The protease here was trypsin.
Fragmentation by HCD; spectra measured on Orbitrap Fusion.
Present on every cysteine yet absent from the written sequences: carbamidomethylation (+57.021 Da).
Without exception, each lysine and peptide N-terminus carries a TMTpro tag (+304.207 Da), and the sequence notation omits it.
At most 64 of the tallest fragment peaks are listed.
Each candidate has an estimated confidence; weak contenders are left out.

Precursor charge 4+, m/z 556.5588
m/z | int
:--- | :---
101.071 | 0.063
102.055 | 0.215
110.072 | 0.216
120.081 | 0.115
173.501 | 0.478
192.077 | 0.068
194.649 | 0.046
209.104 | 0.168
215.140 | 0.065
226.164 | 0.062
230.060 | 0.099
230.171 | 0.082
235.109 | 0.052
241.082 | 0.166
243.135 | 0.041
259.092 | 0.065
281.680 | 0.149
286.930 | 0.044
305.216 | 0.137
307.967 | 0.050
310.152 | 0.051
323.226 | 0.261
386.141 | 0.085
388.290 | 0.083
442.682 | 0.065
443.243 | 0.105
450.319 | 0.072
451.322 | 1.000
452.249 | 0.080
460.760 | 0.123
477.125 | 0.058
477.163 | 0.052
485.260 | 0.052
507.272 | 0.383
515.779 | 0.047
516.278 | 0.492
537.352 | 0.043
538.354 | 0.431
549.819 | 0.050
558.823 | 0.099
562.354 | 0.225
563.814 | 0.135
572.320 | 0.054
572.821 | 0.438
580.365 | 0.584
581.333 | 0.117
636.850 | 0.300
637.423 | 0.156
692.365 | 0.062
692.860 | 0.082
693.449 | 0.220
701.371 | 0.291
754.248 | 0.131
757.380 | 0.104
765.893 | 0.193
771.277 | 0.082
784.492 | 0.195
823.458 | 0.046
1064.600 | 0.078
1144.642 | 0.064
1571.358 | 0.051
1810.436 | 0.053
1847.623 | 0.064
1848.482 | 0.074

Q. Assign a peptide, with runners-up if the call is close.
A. AHTSTTQLQEELEK
How sure: almost certain, 99%
Runners-up: none

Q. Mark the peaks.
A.
| m/z | ion |
|---|---|
| 451.322 | y1+ |
| 226.164 | y1++ |
| 580.365 | y2+ |
| 693.449 | y3+ |
| 452.249 | b6++ |
| 516.278 | b7++ |
| 1144.642 | b8+ |
| 572.821 | b8++ |
| 636.850 | b9++ |
| 701.371 | b10++ |
| 765.893 | b11++ |
| 562.354 | y2-H2O+ |
| 281.680 | y2-H2O++ |
| 443.243 | b6-H2O++ |
| 507.272 | b7-H2O++ |
| 563.814 | b8-H2O++ |
| 692.365 | b10-H2O++ |
| 692.860 | b10-NH3++ |
| 757.380 | b11-NH3++ |
| 215.140 | internal EL-CO |
| 241.082 | internal EE-H2O |
| 243.135 | internal EL |
| 259.092 | internal EE |
| 101.071 | Imm-Q |
| 102.055 | Imm-E |
| 110.072 | Imm-H |
| 305.216 | intact tag |

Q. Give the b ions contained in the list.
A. b6, b7, b8, b9, b10 and b11.

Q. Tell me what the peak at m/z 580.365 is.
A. The annotation at m/z 580.365 is y2+, which stands for the last 2 residues (EK), charge 1+.

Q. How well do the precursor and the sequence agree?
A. The m/z should be 556.5583 in theory, so the error is +1.0 ppm.